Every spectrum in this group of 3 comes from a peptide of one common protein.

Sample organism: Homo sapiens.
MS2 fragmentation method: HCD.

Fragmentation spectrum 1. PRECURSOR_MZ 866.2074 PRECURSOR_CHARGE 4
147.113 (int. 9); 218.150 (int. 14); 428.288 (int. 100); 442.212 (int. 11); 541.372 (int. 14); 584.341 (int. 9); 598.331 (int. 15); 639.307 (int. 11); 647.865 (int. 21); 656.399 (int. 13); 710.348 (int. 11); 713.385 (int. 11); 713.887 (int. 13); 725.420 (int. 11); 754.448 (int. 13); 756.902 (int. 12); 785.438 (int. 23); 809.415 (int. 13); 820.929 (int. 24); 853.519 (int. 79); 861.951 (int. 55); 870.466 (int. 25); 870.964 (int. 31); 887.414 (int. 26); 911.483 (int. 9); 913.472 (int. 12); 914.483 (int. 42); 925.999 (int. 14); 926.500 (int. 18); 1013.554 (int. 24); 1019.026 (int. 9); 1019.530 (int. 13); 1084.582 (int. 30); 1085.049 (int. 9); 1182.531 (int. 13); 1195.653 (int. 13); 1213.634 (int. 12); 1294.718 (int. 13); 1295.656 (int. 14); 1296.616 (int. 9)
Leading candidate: KIQDVGLVPMGGVMSGAVPAAAAQEAVEEDIPIAK, confident, 99%
Peak labels:
147.113 (int. 9) [y1]; 218.150 (int. 14) [y2]; 428.288 (int. 100) [y4]; 442.212 (int. 11) [int. PMGGV]; 541.372 (int. 14) [y5]; 584.341 (int. 9) [b5]; 598.331 (int. 15) [b12^2]; 639.307 (int. 11) [unassigned]; 647.865 (int. 21) [b13^2]; 656.399 (int. 13) [y6]; 710.348 (int. 11) [unassigned]; 713.385 (int. 11) [b14^2]; 713.887 (int. 13) [b14^2+i]; 725.420 (int. 11) [unassigned]; 754.448 (int. 13) [b7]; 756.902 (int. 12) [b15^2]; 785.438 (int. 23) [y7]; 809.415 (int. 13) [unassigned]; 820.929 (int. 24) [b17^2]; 853.519 (int. 79) [b8]; 861.951 (int. 55) [y17^2]; 870.466 (int. 25) [b18^2]; 870.964 (int. 31) [b18^2+i]; 887.414 (int. 26) [unassigned]; 911.483 (int. 9) [y18^2]; 913.472 (int. 12) [unassigned]; 914.483 (int. 42) [y8]; 925.999 (int. 14) [unassigned]; 926.500 (int. 18) [unassigned]; 1013.554 (int. 24) [y9]; 1019.026 (int. 9) [y21^2]; 1019.530 (int. 13) [y21^2+i]; 1084.582 (int. 30) [y10]; 1085.049 (int. 9) [unassigned]; 1182.531 (int. 13) [unassigned]; 1195.653 (int. 13) [b12]; 1213.634 (int. 12) [y11]; 1294.718 (int. 13) [b13]; 1295.656 (int. 14) [unassigned]; 1296.616 (int. 9) [unassigned]

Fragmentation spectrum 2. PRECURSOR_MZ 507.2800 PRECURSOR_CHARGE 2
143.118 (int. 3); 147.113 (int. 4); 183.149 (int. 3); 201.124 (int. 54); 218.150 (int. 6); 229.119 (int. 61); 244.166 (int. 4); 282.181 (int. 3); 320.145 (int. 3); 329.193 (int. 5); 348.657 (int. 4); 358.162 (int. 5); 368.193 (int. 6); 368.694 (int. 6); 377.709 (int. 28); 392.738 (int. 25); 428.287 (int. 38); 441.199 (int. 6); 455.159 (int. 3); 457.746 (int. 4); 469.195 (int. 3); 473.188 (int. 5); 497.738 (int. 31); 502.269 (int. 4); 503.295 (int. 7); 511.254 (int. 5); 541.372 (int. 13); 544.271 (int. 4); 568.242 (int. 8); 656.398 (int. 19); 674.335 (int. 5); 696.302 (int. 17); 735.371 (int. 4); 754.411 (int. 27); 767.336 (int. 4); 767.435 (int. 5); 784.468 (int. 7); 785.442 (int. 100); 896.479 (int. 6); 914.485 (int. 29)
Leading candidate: VEEDIPIAK, confident, 99%
Peak labels:
143.118 (int. 3) [unassigned]; 147.113 (int. 4) [y1]; 183.149 (int. 3) [unassigned]; 201.124 (int. 54) [a2]; 218.150 (int. 6) [y2]; 229.119 (int. 61) [b2]; 244.166 (int. 4) [unassigned]; 282.181 (int. 3) [int. PIA]; 320.145 (int. 3) [unassigned]; 329.193 (int. 5) [unassigned]; 348.657 (int. 4) [unassigned]; 358.162 (int. 5) [b3]; 368.193 (int. 6) [unassigned]; 368.694 (int. 6) [unassigned]; 377.709 (int. 28) [unassigned]; 392.738 (int. 25) [unassigned]; 428.287 (int. 38) [y4]; 441.199 (int. 6) [unassigned]; 455.159 (int. 3) [unassigned]; 457.746 (int. 4) [y8^2]; 469.195 (int. 3) [unassigned]; 473.188 (int. 5) [b4]; 497.738 (int. 31) [unassigned]; 502.269 (int. 4) [unassigned]; 503.295 (int. 7) [unassigned]; 511.254 (int. 5) [unassigned]; 541.372 (int. 13) [y5]; 544.271 (int. 4) [unassigned]; 568.242 (int. 8) [unassigned]; 656.398 (int. 19) [y6]; 674.335 (int. 5) [unassigned]; 696.302 (int. 17) [unassigned]; 735.371 (int. 4) [unassigned]; 754.411 (int. 27) [unassigned]; 767.336 (int. 4) [unassigned]; 767.435 (int. 5) [y7-H2O]; 784.468 (int. 7) [unassigned]; 785.442 (int. 100) [y7]; 896.479 (int. 6) [y8-H2O]; 914.485 (int. 29) [y8]

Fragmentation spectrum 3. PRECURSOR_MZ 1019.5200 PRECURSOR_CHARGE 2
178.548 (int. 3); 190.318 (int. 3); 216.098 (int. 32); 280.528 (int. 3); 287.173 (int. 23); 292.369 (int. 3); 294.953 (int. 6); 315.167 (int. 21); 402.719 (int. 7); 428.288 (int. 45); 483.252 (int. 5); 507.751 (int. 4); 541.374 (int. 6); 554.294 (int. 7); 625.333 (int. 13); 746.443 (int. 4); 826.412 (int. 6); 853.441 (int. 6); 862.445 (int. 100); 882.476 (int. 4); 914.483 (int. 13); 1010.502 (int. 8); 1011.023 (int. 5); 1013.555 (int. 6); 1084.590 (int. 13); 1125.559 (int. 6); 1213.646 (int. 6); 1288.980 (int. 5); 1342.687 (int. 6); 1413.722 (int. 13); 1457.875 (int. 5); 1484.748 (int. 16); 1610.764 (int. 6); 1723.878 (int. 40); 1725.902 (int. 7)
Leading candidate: SGAVPAAAAQ[+0.9840]EAVEEDIPIAK, confident, 99%
Peak labels:
178.548 (int. 3) [unassigned]; 190.318 (int. 3) [unassigned]; 216.098 (int. 32) [b3]; 280.528 (int. 3) [unassigned]; 287.173 (int. 23) [a4]; 292.369 (int. 3) [unassigned]; 294.953 (int. 6) [unassigned]; 315.167 (int. 21) [b4]; 402.719 (int. 7) [unassigned]; 428.288 (int. 45) [y4]; 483.252 (int. 5) [b6]; 507.751 (int. 4) [unassigned]; 541.374 (int. 6) [y5]; 554.294 (int. 7) [b7]; 625.333 (int. 13) [b8]; 746.443 (int. 4) [unassigned]; 826.412 (int. 6) [unassigned]; 853.441 (int. 6) [y17-H2O^2]; 862.445 (int. 100) [y17^2]; 882.476 (int. 4) [unassigned]; 914.483 (int. 13) [y8]; 1010.502 (int. 8) [p-H2O^2]; 1011.023 (int. 5) [p-NH3^2]; 1013.555 (int. 6) [y9]; 1084.590 (int. 13) [y10]; 1125.559 (int. 6) [unassigned]; 1213.646 (int. 6) [y11]; 1288.980 (int. 5) [unassigned]; 1342.687 (int. 6) [y12]; 1413.722 (int. 13) [y13]; 1457.875 (int. 5) [unassigned]; 1484.748 (int. 16) [y14]; 1610.764 (int. 6) [b17]; 1723.878 (int. 40) [y17]; 1725.902 (int. 7) [unassigned]

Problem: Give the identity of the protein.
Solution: Large ribosomal subunit protein bL12m (MRPL12, P52815).

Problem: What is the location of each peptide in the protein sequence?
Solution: KIQDVGLVPMGGVMSGAVPAAAAQEAVEEDIPIAK (91-125), SGAVPAAAAQEAVEEDIPIAK (105-125), VEEDIPIAK (117-125).

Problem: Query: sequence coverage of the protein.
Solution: Covered: 35 of 198 residues = 18%.